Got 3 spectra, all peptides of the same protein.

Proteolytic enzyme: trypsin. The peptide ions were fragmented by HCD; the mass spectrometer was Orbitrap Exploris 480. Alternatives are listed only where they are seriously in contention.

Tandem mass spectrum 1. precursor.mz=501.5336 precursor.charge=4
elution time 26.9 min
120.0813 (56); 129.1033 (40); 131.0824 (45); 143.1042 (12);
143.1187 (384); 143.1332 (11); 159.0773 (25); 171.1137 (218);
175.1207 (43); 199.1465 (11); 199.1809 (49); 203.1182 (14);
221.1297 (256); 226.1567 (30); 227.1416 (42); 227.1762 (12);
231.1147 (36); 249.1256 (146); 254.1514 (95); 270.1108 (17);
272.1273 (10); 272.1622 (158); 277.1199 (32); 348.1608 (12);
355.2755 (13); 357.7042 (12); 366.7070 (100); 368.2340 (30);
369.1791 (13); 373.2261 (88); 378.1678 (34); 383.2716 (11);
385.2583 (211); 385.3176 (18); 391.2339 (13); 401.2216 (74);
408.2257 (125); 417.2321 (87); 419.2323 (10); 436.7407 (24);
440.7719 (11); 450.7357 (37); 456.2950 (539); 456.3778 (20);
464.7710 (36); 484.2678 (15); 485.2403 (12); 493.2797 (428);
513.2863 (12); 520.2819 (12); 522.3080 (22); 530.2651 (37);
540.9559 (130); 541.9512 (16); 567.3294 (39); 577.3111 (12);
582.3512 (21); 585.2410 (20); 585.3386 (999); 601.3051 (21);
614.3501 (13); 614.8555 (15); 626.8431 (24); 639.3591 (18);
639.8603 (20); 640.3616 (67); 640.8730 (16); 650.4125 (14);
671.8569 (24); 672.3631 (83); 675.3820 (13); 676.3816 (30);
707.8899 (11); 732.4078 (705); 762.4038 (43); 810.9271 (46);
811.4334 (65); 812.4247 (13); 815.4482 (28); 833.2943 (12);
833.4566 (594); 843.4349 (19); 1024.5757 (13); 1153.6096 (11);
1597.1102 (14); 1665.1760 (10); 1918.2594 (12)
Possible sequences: {"IIGVPGDVVEMKDKALYR": "99%"}
Peak assignments: b14-H2O^2+ at 732.4078; y14^3+ at 540.9559; internal GVP at 254.1514; y14^2+ iso1 at 811.4334; a2 at 199.1809; y14^2+ at 810.9271; y1 at 175.1207; y13^2+ at 762.4038; y11^2+ at 676.3816; y10^2+ at 626.8431; y4 at 522.3080; internal PGD at 270.1108; y5 at 650.4125; a4 at 355.2755; y8 at 1024.5757; internal VPGD at 369.1791; b2 at 227.1762; y9^2+ at 577.3111; y9 at 1153.6096; b4 at 383.2716; internal GDV at 272.1273
Further peaks fit a co-eluting peptide: GLTFEAPLR [z=2] - b2 at 171.1137; b3 at 272.1622; y3 at 385.2583; b4 at 419.2323; y4 at 456.2950; y5 at 585.3386; y7 at 833.4566

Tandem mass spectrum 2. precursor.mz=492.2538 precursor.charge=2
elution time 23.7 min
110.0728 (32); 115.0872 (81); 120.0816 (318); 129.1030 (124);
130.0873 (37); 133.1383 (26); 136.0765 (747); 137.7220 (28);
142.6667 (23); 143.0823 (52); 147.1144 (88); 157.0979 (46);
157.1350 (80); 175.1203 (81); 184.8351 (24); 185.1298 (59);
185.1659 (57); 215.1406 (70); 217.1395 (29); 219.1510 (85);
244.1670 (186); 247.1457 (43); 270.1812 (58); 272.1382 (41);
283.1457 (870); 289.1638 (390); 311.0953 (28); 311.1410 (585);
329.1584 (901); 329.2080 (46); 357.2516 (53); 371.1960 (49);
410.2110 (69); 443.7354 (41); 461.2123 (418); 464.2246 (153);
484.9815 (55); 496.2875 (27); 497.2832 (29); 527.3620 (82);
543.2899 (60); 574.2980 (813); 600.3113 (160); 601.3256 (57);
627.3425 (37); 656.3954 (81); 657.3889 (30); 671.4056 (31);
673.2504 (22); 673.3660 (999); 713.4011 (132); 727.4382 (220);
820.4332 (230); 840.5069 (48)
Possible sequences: {"YFVLGDNR": "99%"}
Peak assignments: y6 at 673.3660; a2 at 283.1457; y5 at 574.2980; imm Y at 136.0765; b2 at 311.1410; y4 at 461.2123; y2 at 289.1638; imm F at 120.0816; y7 at 820.4332; internal FV-CO at 219.1510; y1 at 175.1203; b3 at 410.2110; internal VLG at 270.1812; internal FV at 247.1457; y2-NH3 at 272.1382

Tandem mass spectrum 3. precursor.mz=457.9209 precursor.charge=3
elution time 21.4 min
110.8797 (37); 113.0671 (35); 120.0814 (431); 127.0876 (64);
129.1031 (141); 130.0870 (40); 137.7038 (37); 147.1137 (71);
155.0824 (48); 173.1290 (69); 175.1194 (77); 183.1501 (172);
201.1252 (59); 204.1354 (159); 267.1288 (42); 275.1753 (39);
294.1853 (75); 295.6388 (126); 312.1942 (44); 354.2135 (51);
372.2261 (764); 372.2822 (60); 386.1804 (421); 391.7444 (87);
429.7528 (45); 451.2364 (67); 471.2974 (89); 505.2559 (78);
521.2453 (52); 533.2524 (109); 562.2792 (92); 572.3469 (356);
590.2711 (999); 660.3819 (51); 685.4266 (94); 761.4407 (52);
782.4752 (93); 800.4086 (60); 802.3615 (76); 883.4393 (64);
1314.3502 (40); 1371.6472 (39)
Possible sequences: {"RDNFGPITVPAGK": "99%"}
Peak assignments: b5 at 590.2711; y4 at 372.2261; imm F at 120.0814; b3 at 386.1804; y6 at 572.3469; y2 at 204.1354; y1-H2O at 129.1031; b5^2+ at 295.6388; b4 at 533.2524; y7 at 685.4266; y8 at 782.4752; a5 at 562.2792; y5 at 471.2974; y8^2+ at 391.7444; a4 at 505.2559; internal PIT-H2O at 294.1853; y1 at 147.1137; internal TV-CO at 173.1290; b8^2+ at 451.2364; b8-H2O at 883.4393; internal GP-CO at 127.0876; b7 at 800.4086; internal TV at 201.1252; y4-H2O at 354.2135; internal GP at 155.0824; internal PIT at 312.1942; b4^2+ at 267.1288; y1-NH3 at 130.0870; y3 at 275.1753

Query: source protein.
Signal peptidase I (lepB, A0A4P6HK74, Solidesulfovibrio carbinolicus).

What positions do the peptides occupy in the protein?
IIGVPGDVVEMKDKALYR (97-114), RDNFGPITVPAGK (135-147), YFVLGDNR (148-155).

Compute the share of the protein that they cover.
That is 39 of 199 residues, so 20%.